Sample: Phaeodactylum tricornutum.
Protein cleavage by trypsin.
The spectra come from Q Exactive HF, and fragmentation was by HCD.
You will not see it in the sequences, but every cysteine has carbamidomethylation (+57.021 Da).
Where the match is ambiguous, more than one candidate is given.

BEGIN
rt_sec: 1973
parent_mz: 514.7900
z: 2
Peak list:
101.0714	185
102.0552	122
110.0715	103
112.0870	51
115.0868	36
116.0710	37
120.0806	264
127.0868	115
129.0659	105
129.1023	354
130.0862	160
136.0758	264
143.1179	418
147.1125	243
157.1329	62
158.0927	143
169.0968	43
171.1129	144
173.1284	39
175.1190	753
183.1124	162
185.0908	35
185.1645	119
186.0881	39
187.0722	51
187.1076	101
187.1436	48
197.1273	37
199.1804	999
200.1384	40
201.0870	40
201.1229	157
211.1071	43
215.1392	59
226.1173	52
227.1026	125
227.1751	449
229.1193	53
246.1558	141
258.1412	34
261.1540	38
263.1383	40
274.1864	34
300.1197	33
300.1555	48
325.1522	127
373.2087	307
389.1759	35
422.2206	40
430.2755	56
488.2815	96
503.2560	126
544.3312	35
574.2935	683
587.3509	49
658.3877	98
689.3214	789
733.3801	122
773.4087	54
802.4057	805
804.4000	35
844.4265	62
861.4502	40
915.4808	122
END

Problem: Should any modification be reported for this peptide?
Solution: Modifications to report: none.

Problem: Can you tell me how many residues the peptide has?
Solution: The peptide has 9 residues.

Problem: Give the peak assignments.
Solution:
175.1190 y1 +R
246.1558 y2 +A
503.2560 y4 +EQ
574.2935 y5 +A
689.3214 y6 +D
802.4057 y7 +I
915.4808 y8 +L
227.1751 b2 +LL
158.0927 y1-NH3
199.1804 a2
187.0722 int(DA)
201.0870 int(AE)
201.1229 int(ID-CO)
229.1193 int(ID)
300.1555 int(IDA)
101.0714 imm Q
102.0552 imm E
112.0870 imm R-NH3

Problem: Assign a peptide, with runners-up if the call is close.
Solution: LLIDAEQAR, very strong

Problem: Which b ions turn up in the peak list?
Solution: b2.